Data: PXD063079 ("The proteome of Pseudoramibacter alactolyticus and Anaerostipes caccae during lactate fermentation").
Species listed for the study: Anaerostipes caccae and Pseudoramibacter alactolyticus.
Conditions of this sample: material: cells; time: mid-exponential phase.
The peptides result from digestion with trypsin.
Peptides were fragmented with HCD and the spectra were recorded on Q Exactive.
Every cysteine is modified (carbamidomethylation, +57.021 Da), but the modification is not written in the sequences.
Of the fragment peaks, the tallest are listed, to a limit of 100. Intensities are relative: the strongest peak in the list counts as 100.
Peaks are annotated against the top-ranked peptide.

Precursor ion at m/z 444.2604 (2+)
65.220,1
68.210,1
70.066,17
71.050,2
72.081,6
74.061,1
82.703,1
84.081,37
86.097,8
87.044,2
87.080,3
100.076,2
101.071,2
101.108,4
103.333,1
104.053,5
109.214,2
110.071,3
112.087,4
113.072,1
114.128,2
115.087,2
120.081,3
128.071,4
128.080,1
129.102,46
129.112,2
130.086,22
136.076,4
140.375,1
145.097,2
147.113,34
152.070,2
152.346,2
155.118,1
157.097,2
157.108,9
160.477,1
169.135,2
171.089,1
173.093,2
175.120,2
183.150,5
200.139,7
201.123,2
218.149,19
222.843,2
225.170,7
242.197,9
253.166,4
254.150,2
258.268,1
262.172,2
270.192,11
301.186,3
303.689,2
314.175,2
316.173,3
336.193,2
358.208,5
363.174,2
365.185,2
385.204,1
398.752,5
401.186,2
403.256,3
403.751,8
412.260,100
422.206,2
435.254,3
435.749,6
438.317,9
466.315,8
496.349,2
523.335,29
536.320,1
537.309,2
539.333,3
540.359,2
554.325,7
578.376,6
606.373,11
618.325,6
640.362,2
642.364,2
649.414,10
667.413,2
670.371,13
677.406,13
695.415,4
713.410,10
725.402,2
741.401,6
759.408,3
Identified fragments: y1 +K 147.113 | y2 +A 218.149 | y3 +M[Oxidation] 365.185 | y4 +G 422.206 | y6 +PV 618.325 | b2 +RI 270.192 | b4 +PV 466.315 | b5 +G 523.335 | b5++ 262.172 | b6 +M[Oxidation] 670.371 | b7 +A 741.401 | y1-H2O 129.102 | y1-NH3 130.086 | y2-H2O 200.139 | y2-NH3 201.123 | y3-CH4SO 301.186 | y4-CH4SO 358.208 | y7-CH4SO 667.413 | b2-NH3 253.166 | b6-CH4SO 606.373 | b7-CH4SO 677.406 | a1 129.112 | a2 242.197 | a4 438.317 | a7 713.410 | precursor-CH4SO++ 412.260 | precursor-H2O++ 435.254 | precursor-NH3++ 435.749 | int. PVG 254.150 | int. PVGM[Oxidation] 401.186 | immonium P 70.066 | immonium V 72.081 | immonium K-NH3 84.081 | immonium L/I 86.097 | immonium K 101.108 | immonium M 104.053 | immonium R-NH3 112.087
First choice: RIPVGM[Oxidation]AK
P(correct): 99%
Elemental formula: C38H70N12O10S
Calculated mass: 886.5059 Da
Bonds covered: 5 of 7
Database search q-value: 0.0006